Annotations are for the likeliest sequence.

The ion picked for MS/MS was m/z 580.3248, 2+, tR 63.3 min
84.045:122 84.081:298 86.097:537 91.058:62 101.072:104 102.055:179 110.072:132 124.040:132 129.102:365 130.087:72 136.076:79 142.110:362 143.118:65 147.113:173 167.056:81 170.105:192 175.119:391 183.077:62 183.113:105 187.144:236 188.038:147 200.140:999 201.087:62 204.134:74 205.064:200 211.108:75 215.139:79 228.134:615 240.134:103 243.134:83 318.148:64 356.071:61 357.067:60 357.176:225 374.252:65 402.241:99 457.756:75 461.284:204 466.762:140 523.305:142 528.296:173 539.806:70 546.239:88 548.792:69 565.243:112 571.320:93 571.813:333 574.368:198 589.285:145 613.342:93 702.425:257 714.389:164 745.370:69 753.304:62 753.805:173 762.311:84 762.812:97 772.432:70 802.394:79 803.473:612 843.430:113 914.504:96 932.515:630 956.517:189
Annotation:
  175.119 y1 +R
  374.252 y3 +AK
  461.284 y4 +S
  574.368 y5 +L
  702.425 y6 +Q
  803.473 y7 +T
  402.241 y7^2+
  932.515 y8 +E
  466.762 y8^2+
  523.305 y9^2+ +L
  228.134 b2 +NL
  357.176 b3 +E
  914.504 y8-H2O
  457.756 y8-H2O^2+
  211.108 b2-NH3
  200.140 a2
  571.320 precursor-H2O^2+
  571.813 precursor-NH3^2+
  215.139 internal LE-CO
  243.134 internal LE
  84.045 E-H2O immonium
  84.081 K-NH3 immonium
  86.097 L/I immonium
  101.072 Q immonium
  102.055 E immonium
Candidate peptides:
- NLETQLSAKR (prob. 99%)
Monoisotopic mass: 1158.6357 Da
Mass error: -0.5 ppm
Matched intensity: 58%
Bonds covered: 8 of 9
Stretches of unproven order: A8-K9

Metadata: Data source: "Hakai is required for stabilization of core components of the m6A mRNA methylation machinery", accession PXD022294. Material from Drosophila melanogaster was analysed. Experimental condition: strain: S2R+; material: cells; genotype: control knockdown (lacZ dsRNA). Cleavage enzyme: trypsin. Instrument: Q Exactive Plus; fragmentation: HCD.